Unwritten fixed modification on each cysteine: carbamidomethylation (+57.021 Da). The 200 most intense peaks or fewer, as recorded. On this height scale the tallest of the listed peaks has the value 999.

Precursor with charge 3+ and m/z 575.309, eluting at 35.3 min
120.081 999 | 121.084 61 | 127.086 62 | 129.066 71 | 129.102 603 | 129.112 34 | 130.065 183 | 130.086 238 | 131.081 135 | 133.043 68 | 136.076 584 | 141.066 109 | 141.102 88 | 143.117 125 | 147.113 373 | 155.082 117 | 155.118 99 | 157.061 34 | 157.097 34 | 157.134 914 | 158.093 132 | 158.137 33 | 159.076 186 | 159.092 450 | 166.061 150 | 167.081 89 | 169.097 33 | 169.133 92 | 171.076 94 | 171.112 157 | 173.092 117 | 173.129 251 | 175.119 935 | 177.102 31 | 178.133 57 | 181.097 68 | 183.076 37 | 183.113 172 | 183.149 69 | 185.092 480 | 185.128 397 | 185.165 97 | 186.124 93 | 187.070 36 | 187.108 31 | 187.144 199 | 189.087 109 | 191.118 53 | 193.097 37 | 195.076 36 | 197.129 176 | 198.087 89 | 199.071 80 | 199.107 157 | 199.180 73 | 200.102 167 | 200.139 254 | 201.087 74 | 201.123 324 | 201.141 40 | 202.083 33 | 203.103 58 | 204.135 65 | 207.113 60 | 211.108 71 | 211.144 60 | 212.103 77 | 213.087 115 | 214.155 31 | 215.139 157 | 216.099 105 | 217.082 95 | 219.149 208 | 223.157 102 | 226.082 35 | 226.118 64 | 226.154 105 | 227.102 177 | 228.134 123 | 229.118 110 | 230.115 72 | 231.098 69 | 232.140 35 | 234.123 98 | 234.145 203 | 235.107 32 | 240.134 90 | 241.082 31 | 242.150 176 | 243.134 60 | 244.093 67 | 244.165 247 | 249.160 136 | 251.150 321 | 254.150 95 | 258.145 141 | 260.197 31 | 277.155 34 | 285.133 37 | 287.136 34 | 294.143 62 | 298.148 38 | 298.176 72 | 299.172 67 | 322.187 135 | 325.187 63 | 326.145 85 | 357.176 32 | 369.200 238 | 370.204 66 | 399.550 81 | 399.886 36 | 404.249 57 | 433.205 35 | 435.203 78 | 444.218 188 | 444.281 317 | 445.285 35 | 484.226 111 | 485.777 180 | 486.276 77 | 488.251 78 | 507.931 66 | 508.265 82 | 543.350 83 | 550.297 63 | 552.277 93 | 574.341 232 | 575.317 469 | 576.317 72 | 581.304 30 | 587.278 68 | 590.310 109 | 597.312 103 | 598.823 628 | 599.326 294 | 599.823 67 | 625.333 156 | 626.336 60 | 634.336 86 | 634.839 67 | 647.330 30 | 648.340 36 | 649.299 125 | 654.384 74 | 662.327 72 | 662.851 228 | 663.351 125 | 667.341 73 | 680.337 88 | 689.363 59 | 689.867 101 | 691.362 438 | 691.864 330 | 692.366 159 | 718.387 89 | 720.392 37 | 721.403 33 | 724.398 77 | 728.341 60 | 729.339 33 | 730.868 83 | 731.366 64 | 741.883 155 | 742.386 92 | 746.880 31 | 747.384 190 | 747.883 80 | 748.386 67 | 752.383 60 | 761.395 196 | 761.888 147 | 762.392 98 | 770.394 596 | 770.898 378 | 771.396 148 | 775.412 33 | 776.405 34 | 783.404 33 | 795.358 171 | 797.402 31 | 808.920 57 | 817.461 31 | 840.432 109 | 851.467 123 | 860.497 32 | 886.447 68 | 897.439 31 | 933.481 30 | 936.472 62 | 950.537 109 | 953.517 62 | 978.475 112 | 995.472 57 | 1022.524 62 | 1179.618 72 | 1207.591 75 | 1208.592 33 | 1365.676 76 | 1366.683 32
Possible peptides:
* ALGTGGAPELGSLRPGDR | near certain
Monoisotopic mass: 1722.9013 Da; Share of listed intensity explained: 32%; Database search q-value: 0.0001; From protein: Protein FAM83C (FAM83C, Q9BQN1); Protein positions: 561-578; Taxon: Homo sapiens; Residues whose order the peaks leave open: A1-L2, L10-R14, P15-D17
Peak assignments: 129.112 imm R, 157.134 a2, 158.093 y1-NH3, 158.137 a2 isotope, 175.119 y1, 185.128 b2, 198.087 int(GTG-H2O), 214.155 a3, 216.099 int(GTG), 226.118 int(GAP), 240.134 int(LGS-H2O), 242.150 b3, 258.145 int(LGS), 287.136 int(TGGA), 325.187 b4-H2O, 444.218 y4, 485.777 y9++, 486.276 y9++ isotope, 550.297 y10++, 590.310 y11-NH3++, 598.823 y11++, 599.326 y11++ isotope, 599.823 y11++ 2nd isotope, 625.333 b8, 626.336 b8 isotope, 634.336 y12++, 634.839 y12++ isotope, 662.851 y13++, 663.351 y13++ isotope, 691.362 y14++, 691.864 y14++ isotope, 692.366 y14++ 2nd isotope, 741.883 y15++, 742.386 y15++ isotope, 761.395 y16-H2O++, 770.394 y16++, 770.898 y16++ isotope, 771.396 y16++ 2nd isotope, 775.412 b17++, 783.404 y7-NH3, 840.432 y8-NH3, 953.517 y9-NH3, 1179.618 y11-NH3

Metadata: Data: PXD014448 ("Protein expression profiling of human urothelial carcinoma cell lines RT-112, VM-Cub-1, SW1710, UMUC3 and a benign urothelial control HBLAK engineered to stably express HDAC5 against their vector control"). The sample was taken from Homo sapiens. Experimental condition: strain: VM-CUB-1; material: cultured cells; genotype: empty vector control; health: urothelial carcinoma; medium: DMEM GlutaMAX with 10% fetal calf serum. Protein cleavage by trypsin. The instrument was Q Exactive, and the fragmentation method was HCD.